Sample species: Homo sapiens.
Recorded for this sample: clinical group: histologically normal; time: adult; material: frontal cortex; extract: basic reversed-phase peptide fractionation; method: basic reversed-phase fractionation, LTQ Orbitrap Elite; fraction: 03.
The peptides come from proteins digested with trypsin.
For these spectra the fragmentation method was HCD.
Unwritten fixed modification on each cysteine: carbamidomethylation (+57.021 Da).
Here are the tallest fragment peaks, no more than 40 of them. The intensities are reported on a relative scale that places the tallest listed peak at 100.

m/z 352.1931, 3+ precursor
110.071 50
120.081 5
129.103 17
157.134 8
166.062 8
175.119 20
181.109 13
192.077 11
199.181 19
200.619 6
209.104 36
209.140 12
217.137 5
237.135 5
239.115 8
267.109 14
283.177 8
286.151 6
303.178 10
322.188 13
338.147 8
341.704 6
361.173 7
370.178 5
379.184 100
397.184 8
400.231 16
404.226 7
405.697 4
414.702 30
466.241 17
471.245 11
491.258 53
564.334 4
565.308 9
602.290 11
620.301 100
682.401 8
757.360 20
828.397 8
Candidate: LLAHESTQR
Confidence in the match: confident
Backbone bonds with an ion: 8 of 8
Protein match: Cadherin EGF LAG seven-pass G-type receptor 2 (CELSR2, Q9HCU4)
Location: 2084-2092
Precursor neutral mass: 1053.557 Da
Stretches of unproven order: none
Assigned peaks: 110.071 [imm(H)], 175.119 [y1], 181.109 [int(AH-CO)], 199.181 [a2], 209.104 [int(AH)], 239.115 [int(HE-CO)], 267.109 [int(HE)], 286.151 [y2-NH3], 303.178 [y2], 322.188 [int(LAH)], 338.147 [int(AHE)], 370.178 [y6-H2O++], 379.184 [y6++], 404.226 [y3], 405.697 [y7-H2O++], 414.702 [y7++], 471.245 [y8++], 491.258 [y4], 602.290 [y5-H2O], 620.301 [y5], 757.360 [y6], 828.397 [y7]